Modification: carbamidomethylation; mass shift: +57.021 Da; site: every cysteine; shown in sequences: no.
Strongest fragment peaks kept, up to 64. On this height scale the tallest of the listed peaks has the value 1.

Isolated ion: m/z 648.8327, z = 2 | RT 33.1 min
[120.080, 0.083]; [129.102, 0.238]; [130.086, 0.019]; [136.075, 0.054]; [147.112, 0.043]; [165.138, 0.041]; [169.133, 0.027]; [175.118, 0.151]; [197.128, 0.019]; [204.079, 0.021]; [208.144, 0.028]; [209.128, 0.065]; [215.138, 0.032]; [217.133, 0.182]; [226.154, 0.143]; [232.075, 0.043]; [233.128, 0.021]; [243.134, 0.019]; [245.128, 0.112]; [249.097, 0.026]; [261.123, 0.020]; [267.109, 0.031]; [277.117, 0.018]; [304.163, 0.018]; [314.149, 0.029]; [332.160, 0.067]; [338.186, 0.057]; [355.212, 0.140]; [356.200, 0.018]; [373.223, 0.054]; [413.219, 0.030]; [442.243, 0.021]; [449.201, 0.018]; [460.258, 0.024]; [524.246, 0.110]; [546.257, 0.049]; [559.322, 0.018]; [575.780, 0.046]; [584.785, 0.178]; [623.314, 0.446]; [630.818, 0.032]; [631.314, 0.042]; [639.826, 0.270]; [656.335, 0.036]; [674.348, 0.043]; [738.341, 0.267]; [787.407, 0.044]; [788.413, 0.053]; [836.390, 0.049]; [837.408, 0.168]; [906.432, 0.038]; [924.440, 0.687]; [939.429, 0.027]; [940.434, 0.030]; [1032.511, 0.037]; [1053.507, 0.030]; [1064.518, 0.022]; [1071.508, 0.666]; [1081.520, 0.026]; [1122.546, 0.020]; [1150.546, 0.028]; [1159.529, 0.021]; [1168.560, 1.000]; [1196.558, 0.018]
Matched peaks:
y1: 175.118
y2: 304.163
y4: 524.246
y5: 623.314
y6: 738.341
y7: 837.408
y8: 924.440
y9: 1071.508
y10: 1168.560
y10 2+: 584.785
b2: 226.154
b3: 373.223
b4: 460.258
b5: 559.322
b6: 674.348
b10: 1122.546
y8-H2O: 906.432
y9-H2O: 1053.507
y10-H2O: 1150.546
y10-H2O 2+: 575.780
b2-H2O: 208.144
b2-NH3: 209.128
b3-H2O: 355.212
b3-NH3: 356.200
b4-H2O: 442.243
b6-H2O: 656.335
p-H2O 2+: 639.826
int. PF-CO: 217.133
int. PF: 245.128
int. PFS-H2O: 314.149
int. PFS: 332.160
int. FSVD: 449.201
int. PFSVD: 546.257
immonium F: 120.080
immonium Y: 136.075
Possible sequences:
  KPFSVDVGYER	secure, 99%
Intensity explained: 83%
Backbone bonds with an ion: 9 of 10
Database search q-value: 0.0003
Order taken from the database: G8-Y9

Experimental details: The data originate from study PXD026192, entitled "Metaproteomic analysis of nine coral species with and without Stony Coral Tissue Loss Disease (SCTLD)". The sample: organism: Dichocoenia stokesii; material: coral nubbin (tissue with skeleton). Digestion enzyme: trypsin. What were the spectra measured on? Orbitrap Fusion Lumos.